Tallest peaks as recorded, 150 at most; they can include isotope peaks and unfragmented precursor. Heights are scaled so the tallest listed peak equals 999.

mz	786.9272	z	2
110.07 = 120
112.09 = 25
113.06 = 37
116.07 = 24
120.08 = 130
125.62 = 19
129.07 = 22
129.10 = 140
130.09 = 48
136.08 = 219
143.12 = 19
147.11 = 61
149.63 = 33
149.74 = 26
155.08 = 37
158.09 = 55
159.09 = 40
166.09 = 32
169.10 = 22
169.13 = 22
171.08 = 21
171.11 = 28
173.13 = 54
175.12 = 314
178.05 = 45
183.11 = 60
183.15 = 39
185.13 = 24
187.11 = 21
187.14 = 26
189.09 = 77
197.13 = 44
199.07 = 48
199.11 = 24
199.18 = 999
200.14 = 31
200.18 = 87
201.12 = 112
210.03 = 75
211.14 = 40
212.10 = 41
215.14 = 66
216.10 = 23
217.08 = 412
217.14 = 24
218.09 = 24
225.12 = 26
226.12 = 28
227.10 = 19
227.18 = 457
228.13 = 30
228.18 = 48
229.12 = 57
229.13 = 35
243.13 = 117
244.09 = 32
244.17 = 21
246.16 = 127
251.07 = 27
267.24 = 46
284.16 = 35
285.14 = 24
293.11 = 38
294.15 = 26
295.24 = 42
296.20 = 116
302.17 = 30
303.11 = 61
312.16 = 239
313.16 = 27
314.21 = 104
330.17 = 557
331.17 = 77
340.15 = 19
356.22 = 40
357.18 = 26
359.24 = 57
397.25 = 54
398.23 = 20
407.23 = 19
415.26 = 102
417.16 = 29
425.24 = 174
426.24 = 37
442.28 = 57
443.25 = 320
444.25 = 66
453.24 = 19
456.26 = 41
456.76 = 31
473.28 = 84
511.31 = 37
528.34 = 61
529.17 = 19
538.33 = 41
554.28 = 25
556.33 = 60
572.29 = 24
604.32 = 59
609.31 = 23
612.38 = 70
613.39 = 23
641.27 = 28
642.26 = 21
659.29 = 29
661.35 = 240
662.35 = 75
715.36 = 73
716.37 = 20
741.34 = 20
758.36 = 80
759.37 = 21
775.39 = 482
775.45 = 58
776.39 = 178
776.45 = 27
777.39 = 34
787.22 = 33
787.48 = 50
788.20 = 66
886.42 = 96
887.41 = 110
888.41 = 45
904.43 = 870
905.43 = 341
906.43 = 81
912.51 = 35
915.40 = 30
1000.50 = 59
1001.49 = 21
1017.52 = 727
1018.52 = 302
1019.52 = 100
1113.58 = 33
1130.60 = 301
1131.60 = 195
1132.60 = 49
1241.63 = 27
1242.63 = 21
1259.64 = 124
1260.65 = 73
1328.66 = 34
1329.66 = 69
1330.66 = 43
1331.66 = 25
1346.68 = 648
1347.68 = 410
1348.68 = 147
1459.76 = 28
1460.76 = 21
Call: IISELIENGMNIAR (0.99)
PTMs: none; Elemental formula: C67H117N19O22S; Calculated monoisotopic mass: 1571.8341 Da; Backbone bonds with an ion: 13 of 13; Order not shown by the fragments: none
Fragment matches: immonium R-NH3 at 112.09, y1-NH3 at 158.09, IS-CO internal at 173.13, y1 at 175.12, IS-H2O internal at 183.11, IA internal at 185.13, SE-CO internal at 189.09, SE-H2O internal at 199.07, a2 at 199.18, NI-CO internal at 200.14, a2 M+1 at 200.18, IS internal at 201.12, EL-CO internal at 215.14, EN-CO internal at 216.10, SE internal at 217.08, SE internal M+1 at 218.09, EL-H2O internal at 225.12, b2 at 227.18, NI internal at 228.13, b2 M+1 at 228.18, y2-NH3 at 229.13, EL internal at 243.13, EN internal at 244.09, y2 at 246.16, b3-H2O at 296.20, NGM internal at 303.11, ISE-H2O internal at 312.16, ISE-H2O internal M+1 at 313.16, b3 at 314.21, ISE internal at 330.17, ISE internal M+1 at 331.17, ELI internal at 356.22, IEN internal at 357.18, y3 at 359.24, a4 at 415.26, NGMN internal at 417.16, b4-H2O at 425.24, b4-H2O M+1 at 426.24, b4 at 443.25, b4 M+1 at 444.25, y4-NH3 at 456.26, y4 at 473.28, a5 at 528.34, b5-H2O at 538.33, b5 at 556.33, y5 at 604.32, y6 at 661.35, y6 M+1 at 662.35, y7-NH3 at 758.36, y7-NH3 M+1 at 759.37, y7 at 775.39, y7 M+1 at 776.39, y7 M+2 at 777.39, y8-H2O at 886.42, y8-NH3 at 887.41, y8-NH3 M+1 at 888.41, y8 at 904.43, y8 M+1 at 905.43, y8 M+2 at 906.43, b8 at 912.51, y9-NH3 at 1000.50, y9-NH3 M+1 at 1001.49, y9 at 1017.52, y9 M+1 at 1018.52, y9 M+2 at 1019.52, y10-NH3 at 1113.58, y10 at 1130.60, y10 M+1 at 1131.60, y10 M+2 at 1132.60, y11-H2O at 1241.63, y11-H2O M+1 at 1242.63, y11 at 1259.64, y11 M+1 at 1260.65, y12-H2O at 1328.66, y12-NH3 at 1329.66, y12-NH3 M+1 at 1330.66, y12-NH3 M+2 at 1331.66, y12 at 1346.68, y12 M+1 at 1347.68, y12 M+2 at 1348.68, y13 at 1459.76, y13 M+1 at 1460.76

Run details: Digested with trypsin. Tandem mass spectra were obtained on Q Exactive by means of HCD fragmentation.